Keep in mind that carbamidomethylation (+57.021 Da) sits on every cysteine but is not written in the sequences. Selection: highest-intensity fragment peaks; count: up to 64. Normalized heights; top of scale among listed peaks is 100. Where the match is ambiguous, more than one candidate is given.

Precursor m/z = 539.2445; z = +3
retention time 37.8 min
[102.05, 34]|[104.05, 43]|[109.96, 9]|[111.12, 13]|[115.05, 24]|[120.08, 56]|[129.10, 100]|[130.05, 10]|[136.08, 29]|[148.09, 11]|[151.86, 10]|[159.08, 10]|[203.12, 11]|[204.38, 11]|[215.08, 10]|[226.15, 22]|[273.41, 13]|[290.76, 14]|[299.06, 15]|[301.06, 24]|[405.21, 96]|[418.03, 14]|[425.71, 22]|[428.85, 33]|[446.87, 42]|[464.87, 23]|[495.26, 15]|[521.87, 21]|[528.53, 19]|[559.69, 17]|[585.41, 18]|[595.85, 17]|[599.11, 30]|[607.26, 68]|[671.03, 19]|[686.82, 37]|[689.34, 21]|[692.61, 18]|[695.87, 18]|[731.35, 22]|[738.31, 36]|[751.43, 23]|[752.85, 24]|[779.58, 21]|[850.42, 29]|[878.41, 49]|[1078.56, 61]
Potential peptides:
1. GGEPRAYFMSDTRE (0.90)
PTMs: none
Molecular formula: C68H102N20O24S
Backbone bonds with an ion: 6 of 13
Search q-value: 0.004
From protein: Secretogranin-1 (CHGB, P05060)
Residues: 423-436
Taxon: Homo sapiens
Order taken from the database: P4-Y7, S10-D11, T12-E14
Peak labels:
[102.05, 34] = immonium E|[104.05, 43] = immonium M|[109.96, 9] = unassigned|[111.12, 13] = unassigned|[115.05, 24] = b2|[120.08, 56] = immonium F|[129.10, 100] = unassigned|[130.05, 10] = y1-H2O|[136.08, 29] = immonium Y|[148.09, 11] = unassigned|[151.86, 10] = unassigned|[159.08, 10] = unassigned|[203.12, 11] = unassigned|[204.38, 11] = unassigned|[215.08, 10] = unassigned|[226.15, 22] = unassigned|[273.41, 13] = unassigned|[290.76, 14] = unassigned|[299.06, 15] = unassigned|[301.06, 24] = unassigned|[405.21, 96] = y3|[418.03, 14] = unassigned|[425.71, 22] = unassigned|[428.85, 33] = unassigned|[446.87, 42] = unassigned|[464.87, 23] = unassigned|[495.26, 15] = unassigned|[521.87, 21] = unassigned|[528.53, 19] = unassigned|[559.69, 17] = unassigned|[585.41, 18] = unassigned|[595.85, 17] = unassigned|[599.11, 30] = unassigned|[607.26, 68] = y5|[671.03, 19] = unassigned|[686.82, 37] = y11(2+)|[689.34, 21] = unassigned|[692.61, 18] = unassigned|[695.87, 18] = unassigned|[731.35, 22] = b7|[738.31, 36] = y6|[751.43, 23] = unassigned|[752.85, 24] = unassigned|[779.58, 21] = unassigned|[850.42, 29] = a8|[878.41, 49] = b8|[1078.56, 61] = unassigned

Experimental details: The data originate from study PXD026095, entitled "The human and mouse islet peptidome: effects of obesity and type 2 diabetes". Organisms in this study: Homo sapiens and Mus musculus. Digestion: none; peptides measured without protease treatment. MS used: Q Exactive.